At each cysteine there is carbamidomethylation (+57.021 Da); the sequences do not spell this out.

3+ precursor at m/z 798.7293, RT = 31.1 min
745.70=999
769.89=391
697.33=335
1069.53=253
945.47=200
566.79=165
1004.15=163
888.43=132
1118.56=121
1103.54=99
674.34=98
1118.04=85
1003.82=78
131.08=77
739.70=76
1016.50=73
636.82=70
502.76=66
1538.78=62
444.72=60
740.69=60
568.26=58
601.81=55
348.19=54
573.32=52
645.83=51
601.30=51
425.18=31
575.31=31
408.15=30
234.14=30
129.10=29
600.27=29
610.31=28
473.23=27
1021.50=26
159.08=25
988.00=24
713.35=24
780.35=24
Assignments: 234.14: y2 +SK, 348.19: y3 +N, 575.31: y5 +QV, 888.43: y8 +PSE, 444.72: y8^2+, 945.47: y9 +G, 473.23: y9^2+, 1016.50: y10 +A, 1103.54: y11 +S, 1538.78: y15, 769.89: y15^2+, 1069.53: y20^2+, 1118.04: y21^2+ +P, 745.70: y21^3+, 159.08: b2 +SA, 645.83: b12^2+, 129.10: y1-H2O, 636.82: b12-H2O^2+, 131.08: a2, 600.27: int PTTYH, 697.33: int PPTTYH
First choice: SAPPTTYHPPLQSAGPSEQVNSK selected as M+1
Est. probability: 90%
Modifications: none
Molecular formula: C104H161N29O36
Theoretical neutral mass: 2392.1659 Da
Share of listed intensity explained: 72%
Bonds covered: 10 of 22
Source protein: YLP motif-containing protein 1 (YLPM1, P49750)
Measured neutral mass: 2393.166 Da (M+1 peak)
Residues the ladder does not order: S1-A2, P4-H8, P9-Q12, P16-E18, Q19-V20, S22-K23

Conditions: Taxon: Homo sapiens. The spectra were recorded with HCD fragmentation.